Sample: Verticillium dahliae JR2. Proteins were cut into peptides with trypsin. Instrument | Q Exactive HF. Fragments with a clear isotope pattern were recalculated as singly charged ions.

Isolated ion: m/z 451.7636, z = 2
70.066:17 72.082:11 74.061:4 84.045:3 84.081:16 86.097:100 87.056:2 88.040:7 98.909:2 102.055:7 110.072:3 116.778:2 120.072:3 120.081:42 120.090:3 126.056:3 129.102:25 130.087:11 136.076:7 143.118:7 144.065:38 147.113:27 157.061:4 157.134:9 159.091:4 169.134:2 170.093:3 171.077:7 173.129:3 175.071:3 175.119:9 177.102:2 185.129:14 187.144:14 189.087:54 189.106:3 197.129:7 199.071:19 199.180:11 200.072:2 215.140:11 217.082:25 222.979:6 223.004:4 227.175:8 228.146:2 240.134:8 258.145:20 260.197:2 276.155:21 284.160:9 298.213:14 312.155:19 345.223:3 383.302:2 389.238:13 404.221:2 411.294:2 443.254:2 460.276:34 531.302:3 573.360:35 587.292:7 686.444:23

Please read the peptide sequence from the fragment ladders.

The precursor sits at m/z 451.7636 with charge 2+, so the neutral mass is 901.513 Da.

y ions, from the C-terminus, starting at water plus a proton (19.018):
y1 147.113: +128.095 = K
y2 276.155: +129.042 = E
y3 389.238: +113.083 = L/I
y4 460.276: +71.038 = A
y5 573.360: +113.084 = L/I
y6 686.444: +113.084 = L/I
Subtract the last y ion from the whole peptide (MH+): 216.08 = maybe D + T, or E + S; order not shown

With a proton (1.007) as the starting point, the b ladder from the N-terminus reads:
b2 217.082: +216.075 = maybe D + T, or E + S; order not shown
b4 443.254: +226.172 = a mass that would fit L/I + L/I

Putting the steps together: [gap 216.075]LLALEK. This is not a full sequence. Leu and Ile weigh the same, so both are written L.

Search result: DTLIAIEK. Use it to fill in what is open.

DT weighs 216.075, for the gap of 216.075.
The whole peptide comes to 901.512 Da, against 901.513 measured.

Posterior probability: 99%
Labelled peaks:
mz,ion
147.113,y1
276.155,y2
389.238,y3
460.276,y4
573.360,y5
686.444,y6
217.082,b2
443.254,b4
129.102,y1-H2O
130.087,y1-NH3
258.145,y2-H2O
199.071,b2-H2O
312.155,b3-H2O
88.040,a1
189.087,a2
157.134,IA-CO internal
185.129,IA internal
187.144,TL-CO internal
197.129,TL-H2O internal
199.180,LI-CO internal
215.140,TL internal
227.175,LI internal
298.213,LIA internal
411.294,LIAI internal
74.061,imm. T
84.045,imm. E-H2O
84.081,imm. K-NH3
86.097,imm. L/I
102.055,imm. E